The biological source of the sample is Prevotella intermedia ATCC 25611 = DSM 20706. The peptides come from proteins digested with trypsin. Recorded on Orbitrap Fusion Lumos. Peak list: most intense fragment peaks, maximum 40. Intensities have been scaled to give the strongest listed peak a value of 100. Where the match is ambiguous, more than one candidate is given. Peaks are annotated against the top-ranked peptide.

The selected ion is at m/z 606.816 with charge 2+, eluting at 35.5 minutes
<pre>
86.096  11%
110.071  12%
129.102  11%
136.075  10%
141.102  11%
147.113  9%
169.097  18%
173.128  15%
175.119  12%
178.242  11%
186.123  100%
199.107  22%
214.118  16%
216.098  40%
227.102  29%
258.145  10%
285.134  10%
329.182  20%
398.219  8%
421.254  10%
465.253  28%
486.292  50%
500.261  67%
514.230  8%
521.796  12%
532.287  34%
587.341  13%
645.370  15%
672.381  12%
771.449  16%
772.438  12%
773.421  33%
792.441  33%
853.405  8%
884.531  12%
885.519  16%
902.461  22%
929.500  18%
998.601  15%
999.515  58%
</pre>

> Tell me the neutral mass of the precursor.
That works out to 1211.617 Da: (m/z − 1.00728) × 2.

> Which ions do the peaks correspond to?
147.113,y1
486.292,y4
587.341,y5
773.421,y6
902.461,y7
999.515,y8
500.261,y8²⁺
214.118,b2
129.102,y1-H2O
258.145,y2-H2O
186.123,a2
199.107,internal-TP
227.102,internal-PE
514.230,internal-PEWT
86.096,Imm-L/I

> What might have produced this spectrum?
#1 NVPEWTPIEK, 0.99
Apparently also in the isolation window: SQLIVNGNVIR [z=2] - y1 175.119, b2 216.098, b3 329.182, y6 672.381, y7 771.449, y8 884.531